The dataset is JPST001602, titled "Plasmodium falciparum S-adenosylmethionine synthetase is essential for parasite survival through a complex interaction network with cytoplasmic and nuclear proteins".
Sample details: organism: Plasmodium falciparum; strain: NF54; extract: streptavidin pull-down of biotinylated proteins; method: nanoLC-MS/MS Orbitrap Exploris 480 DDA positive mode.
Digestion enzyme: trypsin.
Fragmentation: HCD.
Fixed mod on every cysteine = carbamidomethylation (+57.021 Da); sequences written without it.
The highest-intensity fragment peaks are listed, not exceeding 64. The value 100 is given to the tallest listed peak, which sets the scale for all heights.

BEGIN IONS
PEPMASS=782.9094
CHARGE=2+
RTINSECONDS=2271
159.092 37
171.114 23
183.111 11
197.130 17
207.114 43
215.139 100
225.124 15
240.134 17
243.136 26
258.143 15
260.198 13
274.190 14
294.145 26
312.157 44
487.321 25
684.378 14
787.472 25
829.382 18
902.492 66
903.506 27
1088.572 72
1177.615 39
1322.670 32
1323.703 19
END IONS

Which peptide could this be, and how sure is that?
EISFWDSNVNLIK, 99%

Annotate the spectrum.
imm(W) = 159.092, a2 = 215.139, b2-H2O = 225.124, b2 = 243.136, y2 = 260.198, b3-H2O = 312.157, y4 = 487.321, y7 = 787.472, y8 = 902.492, y9 = 1088.572, y11 = 1322.670

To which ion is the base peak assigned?
m/z 215.139 corresponds to a2, i.e. the first 2 residues (EI), charge 1+, minus CO.

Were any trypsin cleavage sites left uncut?
None were missed.

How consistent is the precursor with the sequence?
m/z calculated: 782.9039. Resulting error: +7.0 ppm.